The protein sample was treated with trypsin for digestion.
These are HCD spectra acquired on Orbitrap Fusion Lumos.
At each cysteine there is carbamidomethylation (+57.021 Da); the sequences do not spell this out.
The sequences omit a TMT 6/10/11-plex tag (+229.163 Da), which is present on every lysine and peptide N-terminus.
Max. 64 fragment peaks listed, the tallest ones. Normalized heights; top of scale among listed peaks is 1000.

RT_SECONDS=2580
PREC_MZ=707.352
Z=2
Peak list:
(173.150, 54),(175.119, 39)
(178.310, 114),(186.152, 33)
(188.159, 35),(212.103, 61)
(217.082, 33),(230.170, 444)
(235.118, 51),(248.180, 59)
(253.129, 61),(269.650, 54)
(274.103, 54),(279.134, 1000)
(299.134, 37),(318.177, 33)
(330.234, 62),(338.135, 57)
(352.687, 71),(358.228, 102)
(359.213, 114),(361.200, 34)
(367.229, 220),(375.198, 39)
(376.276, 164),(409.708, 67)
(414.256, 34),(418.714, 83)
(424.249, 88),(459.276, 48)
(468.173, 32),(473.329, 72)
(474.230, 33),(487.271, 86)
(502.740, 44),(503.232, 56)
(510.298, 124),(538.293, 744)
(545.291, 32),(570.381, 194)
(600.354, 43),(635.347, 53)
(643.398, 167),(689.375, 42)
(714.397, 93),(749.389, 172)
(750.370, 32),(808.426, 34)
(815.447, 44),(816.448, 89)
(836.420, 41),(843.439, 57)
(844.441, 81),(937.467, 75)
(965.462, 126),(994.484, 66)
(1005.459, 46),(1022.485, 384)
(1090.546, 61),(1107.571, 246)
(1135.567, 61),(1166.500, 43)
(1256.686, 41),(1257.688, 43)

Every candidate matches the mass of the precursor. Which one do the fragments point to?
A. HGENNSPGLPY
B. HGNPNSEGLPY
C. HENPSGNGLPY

(B)
A count of matched b and y ions gives 6 for A, 12 for B and 5 for C.

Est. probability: 99%
Fragment assignments:
y2 279.134
b3 538.293
tag ion 230.170
b8 1022.485
a9 1107.571
b1 367.229
b5 749.389
b7 965.462
a3 510.298
b2 424.249
b6++ 418.714
a7 937.467
b6-H2O++ 409.708
a8 994.484
internal-NP 212.103
b9 1135.567
b8-NH3++ 503.232
internal-SEG 274.103
b4 635.347
b8-NH3 1005.459
b8-H2O++ 502.740
b6 836.420
b5++ 375.198
internal-PNS 299.134
a6 808.426
b7-H2O++ 474.230
internal-SE 217.082